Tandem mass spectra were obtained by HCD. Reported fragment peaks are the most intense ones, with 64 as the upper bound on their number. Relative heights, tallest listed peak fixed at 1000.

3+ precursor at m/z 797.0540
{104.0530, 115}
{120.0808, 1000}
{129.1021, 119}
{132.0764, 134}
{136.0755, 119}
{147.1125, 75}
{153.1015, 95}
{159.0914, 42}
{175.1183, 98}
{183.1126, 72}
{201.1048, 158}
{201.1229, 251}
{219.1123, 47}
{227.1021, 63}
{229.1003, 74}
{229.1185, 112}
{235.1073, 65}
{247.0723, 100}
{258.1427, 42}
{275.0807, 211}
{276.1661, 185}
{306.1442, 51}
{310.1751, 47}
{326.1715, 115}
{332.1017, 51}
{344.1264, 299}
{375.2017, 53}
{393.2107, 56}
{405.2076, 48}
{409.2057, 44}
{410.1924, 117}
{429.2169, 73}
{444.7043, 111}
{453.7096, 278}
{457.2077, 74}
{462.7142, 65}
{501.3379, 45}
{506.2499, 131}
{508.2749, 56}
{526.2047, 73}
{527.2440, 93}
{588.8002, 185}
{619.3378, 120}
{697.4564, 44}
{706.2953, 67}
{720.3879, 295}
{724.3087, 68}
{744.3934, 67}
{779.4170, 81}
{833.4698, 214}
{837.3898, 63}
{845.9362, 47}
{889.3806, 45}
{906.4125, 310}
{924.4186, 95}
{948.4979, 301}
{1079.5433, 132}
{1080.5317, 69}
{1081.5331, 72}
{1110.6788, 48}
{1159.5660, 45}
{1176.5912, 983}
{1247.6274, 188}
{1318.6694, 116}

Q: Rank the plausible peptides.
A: NC(cam)GPPPTLSFAAPMDITLTETR
Conf.: 99%

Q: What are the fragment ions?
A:
m/z 120.0808: immonium F
m/z 1176.5912: y10
m/z 906.4125: b9-H2O
m/z 948.4979: y8
m/z 344.1264: internal PMD
m/z 720.3879: y6
m/z 201.1229: internal LS
m/z 833.4698: y7
m/z 275.0807: b2
m/z 1247.6274: y11
m/z 276.1661: y2
m/z 588.8002: y10++
m/z 201.1048: internal PM-CO
m/z 1079.5433: y9
m/z 506.2499: y4
m/z 619.3378: y5
m/z 1318.6694: y12
m/z 104.0530: immonium M
m/z 229.1185: internal DI
m/z 247.0723: internal MD
m/z 175.1183: y1
m/z 924.4186: b9
m/z 457.2077: internal PMDI
m/z 229.1003: internal PM
m/z 526.2047: b5
m/z 183.1126: internal LS-H2O
m/z 724.3087: b7
m/z 706.2953: b7-H2O
m/z 235.1073: internal SF
m/z 837.3898: b8
m/z 393.2107: internal PPPT
m/z 306.1442: internal SFA
m/z 332.1017: b3
m/z 405.2076: y3
m/z 219.1123: internal FA
m/z 310.1751: y5++
m/z 1159.5660: y10-NH3

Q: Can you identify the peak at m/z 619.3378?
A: The annotation at m/z 619.3378 is y5, which stands for the last 5 residues (LTETR), charge 1+.

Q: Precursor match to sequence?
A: m/z calculated: 797.0557. Resulting error: -2.2 ppm.